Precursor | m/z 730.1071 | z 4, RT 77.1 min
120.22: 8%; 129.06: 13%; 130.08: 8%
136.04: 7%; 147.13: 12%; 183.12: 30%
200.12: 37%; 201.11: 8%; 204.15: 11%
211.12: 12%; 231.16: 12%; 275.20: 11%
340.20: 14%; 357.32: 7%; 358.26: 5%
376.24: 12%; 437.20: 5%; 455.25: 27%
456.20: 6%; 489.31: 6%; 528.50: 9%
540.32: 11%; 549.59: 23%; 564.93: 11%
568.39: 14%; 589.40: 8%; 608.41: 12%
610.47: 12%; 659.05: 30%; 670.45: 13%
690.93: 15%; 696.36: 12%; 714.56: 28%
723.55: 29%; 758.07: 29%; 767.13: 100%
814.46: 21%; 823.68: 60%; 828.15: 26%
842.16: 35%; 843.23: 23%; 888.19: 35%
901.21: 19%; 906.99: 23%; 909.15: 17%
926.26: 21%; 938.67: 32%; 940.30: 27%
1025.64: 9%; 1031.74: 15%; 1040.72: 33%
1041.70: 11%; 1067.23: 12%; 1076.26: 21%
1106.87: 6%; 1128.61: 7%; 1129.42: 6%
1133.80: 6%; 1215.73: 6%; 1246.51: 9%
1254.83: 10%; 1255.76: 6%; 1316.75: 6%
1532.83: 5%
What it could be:
1. AQPLEDLAGFTELSETSGHTQESLTAGK (99%)
Formula: C124H197N33O48 | Theoretical neutral mass: 2916.3989 Da | Intensity explained: 62% | Bond coverage: 18 of 27 | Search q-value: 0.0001 | Organism: Homo sapiens
Peak assignments: 767.13 is y15++ | 823.68 is y16++ | 200.12 is b2 | 888.19 is y17++ | 1040.72 is y20++ | 938.67 is y18++ | 183.12 is b2-NH3 | 659.05 is y13++ | 723.55 is y14++ | 758.07 is y15-H2O++ | 714.56 is y14-H2O++ | 549.59 is y16+++ | 906.99 is y26+++ | 1076.26 is y21++ | 814.46 is y16-H2O++ | 129.06 is y1-H2O | 608.41 is y12++ | 1067.23 is y21-H2O++ | 147.13 is y1 | 376.24 is y4 | 275.20 is y3 | 564.93 is y11++ | 204.15 is y2 | 1254.83 is y24++ | 1025.64 is b10-NH3 | 120.22 is immonium F | 1128.61 is y11 | 1316.75 is y13 | 1215.73 is y12 | 1129.42 is y11 13C | 489.31 is y5 | 1106.87 is b21++ | 1532.83 is y15

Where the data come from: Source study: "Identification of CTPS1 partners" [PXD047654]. The sample was taken from Homo sapiens. The sample: strain: HEK293T; material: cells; extract: GFP-Trap immunoprecipitate, on-bead tryptic digest. Proteolysis was carried out with trypsin. How were the spectra acquired? On Orbitrap Fusion, using HCD. Fragment tolerance: 0.5 m/z.